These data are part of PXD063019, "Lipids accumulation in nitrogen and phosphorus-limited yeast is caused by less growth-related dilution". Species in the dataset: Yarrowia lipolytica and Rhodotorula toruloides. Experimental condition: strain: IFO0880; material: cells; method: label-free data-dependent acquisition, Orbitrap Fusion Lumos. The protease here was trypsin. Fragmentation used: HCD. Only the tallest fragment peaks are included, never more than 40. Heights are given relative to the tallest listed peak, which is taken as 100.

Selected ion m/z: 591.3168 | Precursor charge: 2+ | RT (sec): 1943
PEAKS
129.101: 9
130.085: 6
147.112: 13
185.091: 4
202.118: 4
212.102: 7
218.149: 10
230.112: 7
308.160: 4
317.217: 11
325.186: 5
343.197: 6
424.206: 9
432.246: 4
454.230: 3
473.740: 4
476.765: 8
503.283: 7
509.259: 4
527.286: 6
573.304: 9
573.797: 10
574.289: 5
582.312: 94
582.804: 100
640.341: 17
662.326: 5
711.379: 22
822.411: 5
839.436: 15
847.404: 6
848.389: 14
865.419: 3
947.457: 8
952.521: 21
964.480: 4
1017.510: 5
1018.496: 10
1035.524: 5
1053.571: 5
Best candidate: QTLQAHADVAK 99%
PTMs: none
Formula: C50H84N16O17
Monoisotopic mass: 1180.6200 Da
Mass error: -0.8 ppm
Intensity explained: 94%
Bonds covered: 10 of 10
Measured neutral mass: 1180.619 Da
Termini: one end was not made by the enzyme
Peaks accounted for:
582.804: precursor-NH3(2+)
582.312: precursor-H2O(2+)
711.379: y7
952.521: y9
640.341: y6
839.436: y8
848.389: b8-NH3
147.112: y1
317.217: y3
218.149: y2
1018.496: b10-NH3
424.206: b8-H2O(2+)
129.101: y1-H2O
476.765: y9(2+)
947.457: b9-NH3
503.283: y5
212.102: b2-H2O
230.112: b2
527.286: y10(2+)
130.085: y1-NH3
343.197: b3
847.404: b8-H2O
822.411: y8-NH3
662.326: b6-NH3
1053.571: y10
1035.524: b10
325.186: b3-H2O
1017.510: b10-H2O
509.259: b10-H2O(2+)
964.480: b9
473.740: b9-H2O(2+)
432.246: y4
202.118: a2
865.419: b8
454.230: b4-NH3